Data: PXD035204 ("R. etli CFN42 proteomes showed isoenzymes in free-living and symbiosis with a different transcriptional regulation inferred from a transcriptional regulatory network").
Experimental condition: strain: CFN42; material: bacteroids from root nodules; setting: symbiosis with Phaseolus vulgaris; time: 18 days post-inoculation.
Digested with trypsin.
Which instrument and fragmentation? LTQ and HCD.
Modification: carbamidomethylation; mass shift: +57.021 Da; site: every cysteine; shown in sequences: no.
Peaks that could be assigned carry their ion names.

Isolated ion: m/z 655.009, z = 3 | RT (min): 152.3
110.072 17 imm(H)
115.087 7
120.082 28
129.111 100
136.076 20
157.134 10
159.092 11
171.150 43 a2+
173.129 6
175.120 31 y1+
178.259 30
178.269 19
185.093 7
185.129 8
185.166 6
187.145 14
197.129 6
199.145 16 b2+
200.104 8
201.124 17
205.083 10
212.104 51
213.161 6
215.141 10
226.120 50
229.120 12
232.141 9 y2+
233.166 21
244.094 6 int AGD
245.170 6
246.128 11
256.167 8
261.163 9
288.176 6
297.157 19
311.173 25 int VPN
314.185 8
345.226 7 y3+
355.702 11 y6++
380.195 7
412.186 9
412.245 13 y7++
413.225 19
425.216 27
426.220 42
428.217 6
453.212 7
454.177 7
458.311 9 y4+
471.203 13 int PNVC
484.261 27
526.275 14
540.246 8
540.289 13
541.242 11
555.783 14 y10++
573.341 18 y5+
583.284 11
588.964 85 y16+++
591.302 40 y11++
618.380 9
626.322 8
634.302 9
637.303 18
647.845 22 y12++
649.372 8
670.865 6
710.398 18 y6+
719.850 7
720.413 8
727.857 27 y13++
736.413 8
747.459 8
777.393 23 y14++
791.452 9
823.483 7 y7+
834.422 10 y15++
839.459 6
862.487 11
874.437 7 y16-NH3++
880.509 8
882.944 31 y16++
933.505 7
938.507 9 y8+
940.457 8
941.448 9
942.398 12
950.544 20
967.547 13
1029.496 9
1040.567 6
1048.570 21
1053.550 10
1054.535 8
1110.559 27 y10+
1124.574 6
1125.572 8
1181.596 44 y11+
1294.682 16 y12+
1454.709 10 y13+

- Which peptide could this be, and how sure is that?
    VVPNVCIAGDDLHDLLGR (very high)